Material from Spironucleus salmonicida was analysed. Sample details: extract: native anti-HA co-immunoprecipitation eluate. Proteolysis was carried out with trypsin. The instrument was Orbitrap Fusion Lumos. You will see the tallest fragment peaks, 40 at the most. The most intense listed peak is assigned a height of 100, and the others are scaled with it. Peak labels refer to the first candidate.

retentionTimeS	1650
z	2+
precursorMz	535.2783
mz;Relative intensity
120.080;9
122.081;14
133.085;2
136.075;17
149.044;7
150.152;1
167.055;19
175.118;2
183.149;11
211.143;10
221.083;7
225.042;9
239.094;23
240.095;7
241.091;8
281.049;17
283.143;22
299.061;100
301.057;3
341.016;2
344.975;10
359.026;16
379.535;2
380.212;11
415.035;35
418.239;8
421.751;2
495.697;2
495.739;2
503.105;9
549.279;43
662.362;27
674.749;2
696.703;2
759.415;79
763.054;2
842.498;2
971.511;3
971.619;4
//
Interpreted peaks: 175.118 is y1, 418.239 is y4, 549.279 is y5, 662.362 is y6, 759.415 is y7, 380.212 is y7++, 283.143 is a2, 120.080 is imm(F), 136.075 is imm(Y)
Possible sequences:
* FYPLMTAAR, 0.99
Modified residues: none
Mass error: -0.6 ppm
Cleavages seen: 5 of 8
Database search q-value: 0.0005